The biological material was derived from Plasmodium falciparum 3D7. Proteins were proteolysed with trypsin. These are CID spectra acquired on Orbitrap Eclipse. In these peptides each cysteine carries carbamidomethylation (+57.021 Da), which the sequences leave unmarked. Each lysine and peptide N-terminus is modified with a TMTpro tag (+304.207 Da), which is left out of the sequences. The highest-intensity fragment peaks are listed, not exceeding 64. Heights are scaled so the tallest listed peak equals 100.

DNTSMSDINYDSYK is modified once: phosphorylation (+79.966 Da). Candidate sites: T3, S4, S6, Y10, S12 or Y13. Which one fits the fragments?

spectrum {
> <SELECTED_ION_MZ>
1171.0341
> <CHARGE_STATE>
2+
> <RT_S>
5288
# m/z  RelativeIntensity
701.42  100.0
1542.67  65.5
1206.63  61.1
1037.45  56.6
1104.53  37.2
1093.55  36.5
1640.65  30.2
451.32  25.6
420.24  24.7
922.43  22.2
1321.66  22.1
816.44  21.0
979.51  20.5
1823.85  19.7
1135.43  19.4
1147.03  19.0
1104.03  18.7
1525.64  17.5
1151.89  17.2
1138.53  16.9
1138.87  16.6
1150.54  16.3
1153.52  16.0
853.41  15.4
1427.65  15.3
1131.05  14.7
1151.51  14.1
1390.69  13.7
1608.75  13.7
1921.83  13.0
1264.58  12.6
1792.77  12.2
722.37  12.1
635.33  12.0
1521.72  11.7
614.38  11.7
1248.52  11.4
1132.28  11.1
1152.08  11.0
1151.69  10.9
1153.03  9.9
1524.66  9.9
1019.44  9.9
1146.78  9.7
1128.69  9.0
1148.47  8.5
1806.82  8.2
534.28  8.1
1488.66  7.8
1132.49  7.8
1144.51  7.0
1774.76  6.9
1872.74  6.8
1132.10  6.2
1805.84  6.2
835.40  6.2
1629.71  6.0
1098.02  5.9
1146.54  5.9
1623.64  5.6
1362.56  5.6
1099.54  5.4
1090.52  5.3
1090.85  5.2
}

The ion evidence from b4+ at 722.37, b5+ at 853.41 and y9+ at 1488.66 matches a modified S6 and not a modification on S4. The observation of b3+ at 635.33, b4+ at 722.37 and b5+ at 853.41 is consistent with S6 and inconsistent with T3. Putting the modification on S6 matches y6+ at 1093.55, y7+ at 1206.63 and y8+ at 1321.66; putting it on Y10 does not. DNTSMS(ph)DINYDSYK, modified at S6.

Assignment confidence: 0.99
Labelled peaks: 420.24 is b1+, 451.32 is y1+, 534.28 is b2+, 614.38 is y2+, 635.33 is b3+, 701.42 is y3+, 722.37 is b4+, 816.44 is y4+, 835.40 is b5-H2O+, 853.41 is b5+, 922.43 is b6-H3PO4+, 979.51 is y5+, 1037.45 is b7-H3PO4+, 1093.55 is y6+, 1135.43 is b7+, 1150.54 is b8-H3PO4+, 1206.63 is y7+, 1248.52 is b8+, 1264.58 is b9-H3PO4+, 1321.66 is y8+, 1362.56 is b9+, 1390.69 is y9-H3PO4+, 1427.65 is b10-H3PO4+, 1488.66 is y9+, 1521.72 is y10-H3PO4+, 1542.67 is b11-H3PO4+, 1608.75 is y11-H3PO4+, 1623.64 is b11-NH3+, 1629.71 is b12-H3PO4+, 1640.65 is b11+, 1792.77 is b13-H3PO4+, 1823.85 is y13-H3PO4+, 1872.74 is b13-H2O+, 1921.83 is y13+